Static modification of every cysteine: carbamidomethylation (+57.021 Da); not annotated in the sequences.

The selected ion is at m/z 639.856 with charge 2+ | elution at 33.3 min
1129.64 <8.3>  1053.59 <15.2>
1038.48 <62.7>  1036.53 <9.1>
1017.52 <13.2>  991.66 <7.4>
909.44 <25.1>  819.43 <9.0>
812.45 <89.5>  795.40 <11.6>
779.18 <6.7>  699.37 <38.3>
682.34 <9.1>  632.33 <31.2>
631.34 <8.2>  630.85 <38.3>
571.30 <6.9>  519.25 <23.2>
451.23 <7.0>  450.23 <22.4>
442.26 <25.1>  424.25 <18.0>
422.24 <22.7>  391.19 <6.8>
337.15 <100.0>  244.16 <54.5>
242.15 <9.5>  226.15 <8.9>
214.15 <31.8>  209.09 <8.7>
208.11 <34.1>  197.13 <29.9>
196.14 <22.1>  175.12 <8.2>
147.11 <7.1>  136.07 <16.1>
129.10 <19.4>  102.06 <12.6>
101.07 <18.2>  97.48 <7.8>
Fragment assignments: [(147.11, "y1 +K"), (244.16, "y2 +P"), (442.26, "y4 +PT"), (571.30, "y5 +E"), (699.37, "y6 +Q"), (812.45, "y7 +I"), (1053.59, "y9 +QI"), (129.10, "y1-18"), (226.15, "y2-18"), (424.25, "y4-18"), (682.34, "y6-17"), (208.11, "b2-18"), (209.09, "b2-17"), (337.15, "b3-17"), (450.23, "b4-17"), (819.43, "b7-18"), (1017.52, "b9-18"), (101.07, "a1"), (630.85, "parent-18^2"), (631.34, "parent-17^2"), (102.06, "immonium E")]
Peptide call: QPQIIQEPTPK
Probability: 0.99
Next best: -
PTMs: none | Share of listed intensity explained: 62% | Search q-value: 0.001 | Observed mass: 1277.697 Da | Residues the ladder does not order: Q1-P2, Q3-I4, P8-T9
Likely co-fragmented peptide: QIENYIQSER, 2+, precursor 640.32. Ions: y1 175.12, b2 242.15, y3 391.19, y4 519.25, y5 632.33, y6 795.40, y7 909.44, y8 1038.48

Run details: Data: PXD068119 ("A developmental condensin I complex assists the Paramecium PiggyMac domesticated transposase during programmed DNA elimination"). The biological material was derived from Paramecium tetraurelia. The sample was digested using trypsin. Acquired on timsTOF Pro 2.